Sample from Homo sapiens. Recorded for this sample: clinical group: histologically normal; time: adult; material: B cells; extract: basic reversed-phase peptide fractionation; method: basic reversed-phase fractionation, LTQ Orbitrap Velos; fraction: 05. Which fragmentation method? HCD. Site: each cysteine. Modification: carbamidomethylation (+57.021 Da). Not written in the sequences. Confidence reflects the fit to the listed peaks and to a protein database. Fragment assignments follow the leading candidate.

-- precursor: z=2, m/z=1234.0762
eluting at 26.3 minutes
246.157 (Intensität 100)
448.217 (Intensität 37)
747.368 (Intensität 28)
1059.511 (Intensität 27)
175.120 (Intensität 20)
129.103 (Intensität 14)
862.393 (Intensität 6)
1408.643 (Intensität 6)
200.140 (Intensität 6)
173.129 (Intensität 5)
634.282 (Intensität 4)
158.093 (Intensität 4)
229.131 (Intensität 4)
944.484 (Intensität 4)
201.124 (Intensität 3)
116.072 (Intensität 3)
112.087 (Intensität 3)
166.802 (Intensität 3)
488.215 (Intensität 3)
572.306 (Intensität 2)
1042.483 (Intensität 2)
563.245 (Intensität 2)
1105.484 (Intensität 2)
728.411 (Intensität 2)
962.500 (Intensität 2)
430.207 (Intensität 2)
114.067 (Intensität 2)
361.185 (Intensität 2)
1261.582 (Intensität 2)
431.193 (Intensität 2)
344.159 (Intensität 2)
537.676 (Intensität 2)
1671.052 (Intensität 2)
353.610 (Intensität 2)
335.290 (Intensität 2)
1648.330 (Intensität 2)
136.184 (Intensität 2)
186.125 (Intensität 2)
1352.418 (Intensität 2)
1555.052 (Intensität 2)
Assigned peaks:
- 246.16: y2
- 448.22: y4
- 747.37: y7
- 1059.51: b10
- 175.12: y1
- 862.39: y8
- 1408.64: y13
- 200.14: internal-AK
- 173.13: a2
- 634.28: y6
- 158.09: y1-NH3
- 229.13: y2-NH3
- 944.48: b9
- 201.12: b2
- 112.09: imm(R-NH3)
- 488.22: internal-DRSE
- 572.31: b6
- 1042.48: b10-NH3
- 563.25: y5
- 1105.48: y10
- 728.41: b7
- 430.21: y4-H2O
- 361.19: y3
- 1261.58: y12
- 431.19: y4-NH3
- 344.16: y3-NH3
- 186.13: internal-KG
Suggested sequence: SLAKGDRSEDFGVNEDLADSDAR - confident, 99%
Elemental formula: C100H159N31O42
Calculated monoisotopic mass: 2466.1259 Da
Precursor mass error: +4.8 ppm
Explained intensity: 89%
Bonds covered: 15 of 22
Protein: Annexin A1 (ANXA1, P04083)
Position in protein: 182-204
Species: Homo sapiens
Neutral mass: 2466.138 Da
Order taken from the database: S1-L2, A3-D6, S8-E9, G12-V13, N14-E15